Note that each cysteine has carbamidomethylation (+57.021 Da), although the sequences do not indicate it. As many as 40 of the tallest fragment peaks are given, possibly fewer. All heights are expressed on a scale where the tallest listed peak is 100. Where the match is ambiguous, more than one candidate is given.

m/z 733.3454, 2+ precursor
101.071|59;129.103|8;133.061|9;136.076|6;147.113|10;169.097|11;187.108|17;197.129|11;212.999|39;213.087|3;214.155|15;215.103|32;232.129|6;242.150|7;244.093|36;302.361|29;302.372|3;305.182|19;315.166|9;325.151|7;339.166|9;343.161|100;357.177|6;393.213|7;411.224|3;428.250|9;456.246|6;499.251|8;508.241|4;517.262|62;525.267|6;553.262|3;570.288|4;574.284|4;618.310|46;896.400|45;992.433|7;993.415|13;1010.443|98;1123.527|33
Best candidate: VDQINYDTPDSAK
Confidence: 99%
Other possibilities: none found
Molecular formula: C62H96N16O25
Calculated monoisotopic mass: 1464.6733 Da
Precursor mass error: +2.0 ppm
Source protein: Transcription termination factor Rho (rho, A0A0C9P9X4)
Position in protein: 116-128
Species: Legionella pneumophila
Order taken from the database: V1-D2, Y6-D7, P9-D10, S11-A12
Peak assignments: 147.113 [y1], 305.182 [y3], 517.262 [y5], 618.310 [y6], 896.400 [y8], 1010.443 [y9], 1123.527 [y10], 215.103 [b2], 343.161 [b3], 456.246 [b4], 570.288 [b5], 129.103 [y1-18], 499.251 [y5-18], 992.433 [y9-18], 993.415 [y9-17], 325.151 [b3-18], 553.262 [b5-17], 187.108 [a2], 315.166 [a3], 428.250 [a4], 213.087 [int(PD)], 214.155 [int(QI-28)], 242.150 [int(QI)], 244.093 [int(DQ)], 357.177 [int(DQI)], 101.071 [imm(Q)], 136.076 [imm(Y)]

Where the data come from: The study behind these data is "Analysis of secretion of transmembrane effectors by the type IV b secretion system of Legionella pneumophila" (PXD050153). The biological source of the sample is Legionella pneumophila. The study asks how transmembrane-domain effectors of Legionella pneumophila are secreted by the type IVb (Dot/Icm) secretion system. Bacterial crude membranes were separated on a sucrose density gradient into 12 fractions, and fractions were analysed by in-gel digestion and LC-MS/MS to profile effector localisation. Some inner membrane samples were urea-extracted before analysis. The sample was digested using trypsin. Peptides were fragmented with HCD and the spectra were recorded on Q Exactive.